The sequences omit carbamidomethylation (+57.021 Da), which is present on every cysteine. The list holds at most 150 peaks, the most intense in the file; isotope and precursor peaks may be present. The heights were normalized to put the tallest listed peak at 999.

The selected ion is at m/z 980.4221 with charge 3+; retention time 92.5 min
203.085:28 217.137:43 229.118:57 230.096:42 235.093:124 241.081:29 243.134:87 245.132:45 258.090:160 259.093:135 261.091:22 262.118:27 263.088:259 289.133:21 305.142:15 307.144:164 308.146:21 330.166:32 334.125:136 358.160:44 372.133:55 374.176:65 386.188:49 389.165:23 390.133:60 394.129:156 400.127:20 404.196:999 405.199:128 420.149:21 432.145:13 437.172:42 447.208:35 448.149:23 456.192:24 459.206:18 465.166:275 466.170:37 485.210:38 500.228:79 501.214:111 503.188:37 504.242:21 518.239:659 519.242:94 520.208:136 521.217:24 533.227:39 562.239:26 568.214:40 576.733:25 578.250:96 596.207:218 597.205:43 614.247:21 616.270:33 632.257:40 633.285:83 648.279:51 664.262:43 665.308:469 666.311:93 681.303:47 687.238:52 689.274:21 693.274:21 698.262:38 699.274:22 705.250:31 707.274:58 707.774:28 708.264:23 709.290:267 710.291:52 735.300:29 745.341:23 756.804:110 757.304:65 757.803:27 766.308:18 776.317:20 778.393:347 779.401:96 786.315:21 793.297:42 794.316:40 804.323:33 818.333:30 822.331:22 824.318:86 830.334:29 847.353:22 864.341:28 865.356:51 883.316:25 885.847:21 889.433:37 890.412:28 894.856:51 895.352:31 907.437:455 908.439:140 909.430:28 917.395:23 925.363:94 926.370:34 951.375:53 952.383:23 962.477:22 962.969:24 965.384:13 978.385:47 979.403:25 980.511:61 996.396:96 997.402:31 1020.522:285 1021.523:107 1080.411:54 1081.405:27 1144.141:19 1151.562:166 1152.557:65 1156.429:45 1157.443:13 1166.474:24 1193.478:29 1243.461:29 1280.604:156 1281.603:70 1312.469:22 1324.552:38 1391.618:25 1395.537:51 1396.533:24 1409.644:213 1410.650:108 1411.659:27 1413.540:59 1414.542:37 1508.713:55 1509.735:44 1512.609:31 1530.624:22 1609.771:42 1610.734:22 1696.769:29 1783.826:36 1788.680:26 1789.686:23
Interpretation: MMMAMIDTACSSTVEEMLEIFNPCK, near certain
Formula: C121H199N29O41S7; Intensity explained: 77%; Backbone bonds with an ion: 22 of 24; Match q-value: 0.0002; Protein match: Uncharacterized protein (PSYICH_LOCUS2493, A0A9P0CHA6); Position in protein: 126-150; Species: Psylliodes chrysocephalus; Precursor neutral mass: 2938.244 Da; Order taken from the database: C24-K25
Ion assignments: [(203.085, "int. MA"), (217.137, "int. MI-CO"), (229.118, "int. ID"), (230.096, "int. PC-CO"), (235.093, "a2"), (241.081, "int. EE-H2O"), (243.134, "int. LE"), (245.132, "int. MI"), (258.090, "int. PC"), (259.093, "int. EE"), (261.091, "int. EM"), (262.118, "int. FN"), (263.088, "b2"), (289.133, "y2-H2O"), (307.144, "y2"), (308.146, "y2 M+1"), (330.166, "int. IDT"), (334.125, "int. MMA"), (358.160, "int. VEE"), (372.133, "int. NPC"), (374.176, "int. EML"), (386.188, "y3-H2O"), (390.133, "int. EEM"), (394.129, "b3"), (404.196, "y3"), (405.199, "y3 M+1"), (437.172, "a4"), (447.208, "int. MAMI"), (448.149, "int. DTAC"), (459.206, "int. TVEE"), (465.166, "b4"), (466.170, "b4 M+1"), (500.228, "y4-H2O"), (501.214, "y4-NH3"), (504.242, "int. EIFN"), (518.239, "y4"), (519.242, "y4 M+1"), (568.214, "a5"), (596.207, "b5"), (597.205, "b5 M+1"), (648.279, "y5-NH3"), (665.308, "y5"), (666.311, "y5 M+1"), (709.290, "b6"), (710.291, "b6 M+1"), (778.393, "y6"), (779.401, "y6 M+1"), (824.318, "b7"), (890.412, "y7-NH3"), (907.437, "y7"), (908.439, "y7 M+1"), (925.363, "b8"), (926.370, "b8 M+1"), (978.385, "b9-H2O"), (996.396, "b9"), (997.402, "b9 M+1"), (1020.522, "y8"), (1021.523, "y8 M+1"), (1151.562, "y9"), (1152.557, "y9 M+1"), (1156.429, "b10"), (1157.443, "b10 M+1"), (1243.461, "b11"), (1280.604, "y10"), (1281.603, "y10 M+1"), (1409.644, "y11"), (1410.650, "y11 M+1"), (1411.659, "y11 M+2"), (1413.540, "b13-H2O"), (1414.542, "b13-H2O M+1"), (1508.713, "y12"), (1512.609, "b14-H2O"), (1530.624, "b14"), (1609.771, "y13"), (1783.826, "y15")]

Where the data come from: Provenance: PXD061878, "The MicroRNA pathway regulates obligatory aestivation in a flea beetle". The sample derives from Psylliodes chrysocephalus. Sample details: material: whole body, adult females (pool of 4). Protease used: trypsin. Mass spectrometer: Q Exactive. Fragmentation method: HCD.